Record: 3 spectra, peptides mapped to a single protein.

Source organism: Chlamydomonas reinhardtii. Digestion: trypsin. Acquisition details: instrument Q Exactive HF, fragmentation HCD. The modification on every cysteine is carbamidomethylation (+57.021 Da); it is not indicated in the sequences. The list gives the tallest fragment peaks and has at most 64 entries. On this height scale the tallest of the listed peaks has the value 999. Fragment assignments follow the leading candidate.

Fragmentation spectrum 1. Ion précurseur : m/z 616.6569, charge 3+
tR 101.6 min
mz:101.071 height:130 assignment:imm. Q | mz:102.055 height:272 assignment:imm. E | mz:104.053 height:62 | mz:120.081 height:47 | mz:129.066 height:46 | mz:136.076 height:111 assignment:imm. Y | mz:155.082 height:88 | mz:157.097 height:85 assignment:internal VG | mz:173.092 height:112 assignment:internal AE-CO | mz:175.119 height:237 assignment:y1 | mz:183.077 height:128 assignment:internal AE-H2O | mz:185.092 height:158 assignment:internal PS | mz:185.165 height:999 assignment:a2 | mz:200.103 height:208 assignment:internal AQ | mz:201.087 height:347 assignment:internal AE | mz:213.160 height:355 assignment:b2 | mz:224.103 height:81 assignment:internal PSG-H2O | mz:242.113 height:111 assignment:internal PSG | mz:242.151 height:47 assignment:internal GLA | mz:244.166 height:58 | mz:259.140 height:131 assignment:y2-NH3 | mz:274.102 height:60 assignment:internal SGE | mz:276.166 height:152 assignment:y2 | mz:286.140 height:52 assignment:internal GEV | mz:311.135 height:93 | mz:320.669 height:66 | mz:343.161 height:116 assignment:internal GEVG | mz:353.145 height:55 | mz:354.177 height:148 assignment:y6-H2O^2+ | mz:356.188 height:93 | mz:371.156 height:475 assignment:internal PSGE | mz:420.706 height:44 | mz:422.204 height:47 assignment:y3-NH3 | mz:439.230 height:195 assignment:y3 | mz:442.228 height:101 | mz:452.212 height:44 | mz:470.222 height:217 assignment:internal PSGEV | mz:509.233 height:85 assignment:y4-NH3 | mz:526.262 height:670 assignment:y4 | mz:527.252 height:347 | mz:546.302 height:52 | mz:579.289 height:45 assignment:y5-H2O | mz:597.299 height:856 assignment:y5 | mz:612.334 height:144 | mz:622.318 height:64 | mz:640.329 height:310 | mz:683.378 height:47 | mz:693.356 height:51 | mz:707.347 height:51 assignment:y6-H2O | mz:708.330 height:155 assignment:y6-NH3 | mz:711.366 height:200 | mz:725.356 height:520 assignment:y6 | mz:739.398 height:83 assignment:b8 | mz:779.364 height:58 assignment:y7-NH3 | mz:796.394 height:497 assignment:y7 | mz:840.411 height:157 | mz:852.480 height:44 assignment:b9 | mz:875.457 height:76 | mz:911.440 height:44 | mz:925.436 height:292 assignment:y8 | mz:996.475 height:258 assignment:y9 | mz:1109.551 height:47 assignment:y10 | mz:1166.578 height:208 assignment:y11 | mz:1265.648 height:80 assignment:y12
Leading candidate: VLPSGEVGLAEAQASYTR
Confidence: 0.99
Close rivals: nothing close

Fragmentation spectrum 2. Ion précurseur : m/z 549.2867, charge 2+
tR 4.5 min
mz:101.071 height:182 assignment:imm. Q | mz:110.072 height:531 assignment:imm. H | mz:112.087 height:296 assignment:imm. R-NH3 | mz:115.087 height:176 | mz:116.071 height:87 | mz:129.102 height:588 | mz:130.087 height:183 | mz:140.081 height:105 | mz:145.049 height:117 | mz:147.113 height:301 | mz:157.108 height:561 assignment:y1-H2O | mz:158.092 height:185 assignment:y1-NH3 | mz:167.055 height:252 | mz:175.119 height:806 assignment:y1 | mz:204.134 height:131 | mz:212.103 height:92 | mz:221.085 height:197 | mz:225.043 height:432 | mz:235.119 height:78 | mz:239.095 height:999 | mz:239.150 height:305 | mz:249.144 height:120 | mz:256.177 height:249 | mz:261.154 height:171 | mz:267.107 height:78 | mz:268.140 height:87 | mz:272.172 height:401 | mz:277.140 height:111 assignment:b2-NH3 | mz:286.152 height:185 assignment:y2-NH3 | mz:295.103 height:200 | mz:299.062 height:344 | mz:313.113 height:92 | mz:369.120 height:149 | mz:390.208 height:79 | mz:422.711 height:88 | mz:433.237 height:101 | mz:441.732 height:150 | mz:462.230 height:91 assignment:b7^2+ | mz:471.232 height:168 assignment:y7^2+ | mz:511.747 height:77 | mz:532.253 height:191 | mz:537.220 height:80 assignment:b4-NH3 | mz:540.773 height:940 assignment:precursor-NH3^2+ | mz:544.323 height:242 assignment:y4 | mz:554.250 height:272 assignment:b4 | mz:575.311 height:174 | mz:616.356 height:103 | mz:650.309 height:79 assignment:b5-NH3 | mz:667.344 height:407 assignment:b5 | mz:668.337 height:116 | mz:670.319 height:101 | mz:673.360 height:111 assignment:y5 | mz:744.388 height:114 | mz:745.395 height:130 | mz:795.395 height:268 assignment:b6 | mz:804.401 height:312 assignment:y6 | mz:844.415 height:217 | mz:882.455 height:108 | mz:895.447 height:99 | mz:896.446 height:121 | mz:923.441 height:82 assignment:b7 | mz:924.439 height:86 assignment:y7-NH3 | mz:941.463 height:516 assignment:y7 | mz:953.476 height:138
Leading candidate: RHMELQQR
Confidence: 0.99
Close rivals: nothing close

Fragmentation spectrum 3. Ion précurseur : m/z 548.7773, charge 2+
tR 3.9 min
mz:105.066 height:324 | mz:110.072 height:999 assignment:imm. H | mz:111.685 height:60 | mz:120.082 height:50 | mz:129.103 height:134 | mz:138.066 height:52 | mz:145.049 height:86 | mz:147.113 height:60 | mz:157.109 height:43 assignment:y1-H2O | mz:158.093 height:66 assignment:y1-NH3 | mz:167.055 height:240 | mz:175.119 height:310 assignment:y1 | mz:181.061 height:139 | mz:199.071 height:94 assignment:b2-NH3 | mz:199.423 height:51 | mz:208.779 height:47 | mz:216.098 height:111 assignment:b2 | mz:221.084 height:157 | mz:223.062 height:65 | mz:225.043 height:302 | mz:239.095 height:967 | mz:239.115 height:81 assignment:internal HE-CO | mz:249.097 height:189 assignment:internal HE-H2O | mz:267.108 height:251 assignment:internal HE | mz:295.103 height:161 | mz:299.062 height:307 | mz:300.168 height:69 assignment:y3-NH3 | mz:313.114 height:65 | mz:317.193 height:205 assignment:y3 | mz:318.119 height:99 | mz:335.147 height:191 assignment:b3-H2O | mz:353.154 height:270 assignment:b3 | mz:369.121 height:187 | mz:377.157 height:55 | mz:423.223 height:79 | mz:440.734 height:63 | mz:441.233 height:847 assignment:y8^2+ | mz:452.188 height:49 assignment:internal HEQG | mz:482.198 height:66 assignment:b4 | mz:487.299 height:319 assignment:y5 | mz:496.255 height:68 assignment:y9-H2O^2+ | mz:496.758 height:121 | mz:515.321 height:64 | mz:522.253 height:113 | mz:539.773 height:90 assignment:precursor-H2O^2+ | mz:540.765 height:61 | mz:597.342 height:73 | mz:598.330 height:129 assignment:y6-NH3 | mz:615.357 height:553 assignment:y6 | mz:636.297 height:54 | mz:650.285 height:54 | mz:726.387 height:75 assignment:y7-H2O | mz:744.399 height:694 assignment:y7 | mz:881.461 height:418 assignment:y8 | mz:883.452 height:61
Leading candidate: SQHEQGIAAR
Confidence: 0.99
Close rivals: nothing close

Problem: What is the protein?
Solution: Uncharacterized protein (CHLRE_12g531800v5, A8IVW2).

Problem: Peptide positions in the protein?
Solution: RHMELQQR (117-124), SQHEQGIAAR (264-273), VLPSGEVGLAEAQASYTR (360-377).

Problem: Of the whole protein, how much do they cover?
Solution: Coverage 7% (36/507 residues).